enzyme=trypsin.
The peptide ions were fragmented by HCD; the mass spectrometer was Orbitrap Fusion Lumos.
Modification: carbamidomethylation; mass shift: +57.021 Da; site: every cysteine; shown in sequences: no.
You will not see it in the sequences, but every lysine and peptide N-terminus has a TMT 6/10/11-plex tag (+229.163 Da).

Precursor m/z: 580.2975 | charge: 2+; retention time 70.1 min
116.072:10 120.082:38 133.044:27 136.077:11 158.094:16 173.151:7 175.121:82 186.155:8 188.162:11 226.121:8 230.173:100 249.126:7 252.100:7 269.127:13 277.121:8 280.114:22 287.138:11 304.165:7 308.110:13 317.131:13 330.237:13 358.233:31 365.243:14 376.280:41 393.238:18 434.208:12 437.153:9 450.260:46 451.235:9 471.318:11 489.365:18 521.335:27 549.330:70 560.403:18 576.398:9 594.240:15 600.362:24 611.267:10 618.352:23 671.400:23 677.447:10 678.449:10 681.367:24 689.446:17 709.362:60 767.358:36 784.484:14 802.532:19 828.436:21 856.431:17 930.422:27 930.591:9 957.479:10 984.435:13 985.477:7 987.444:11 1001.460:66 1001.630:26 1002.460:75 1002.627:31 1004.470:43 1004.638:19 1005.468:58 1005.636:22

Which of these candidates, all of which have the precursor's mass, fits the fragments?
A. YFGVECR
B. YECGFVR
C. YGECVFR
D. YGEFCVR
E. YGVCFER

YGVCFER, listed as E.

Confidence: 99%
Interpreted peaks: Imm-F (120.082); Imm-C(cam) (133.044); Imm-Y (136.077); y(1)-NH3 (158.094); y(1) (175.121); tag ion (230.173); y(2)-NH3 (287.138); y(2) (304.165); int GVC (317.131); a(1) (365.243); b(1) (393.238); y(3)-NH3 (434.208); int CFE (437.153); b(2) (450.260); y(3) (451.235); a(3) (521.335); b(3) (549.330); y(4)-NH3 (594.240); y(4) (611.267); a(4) (681.367); b(4) (709.362); y(6) (767.358); a(5) (828.436); b(5) (856.431); a(6) (957.479); b(6) (985.477)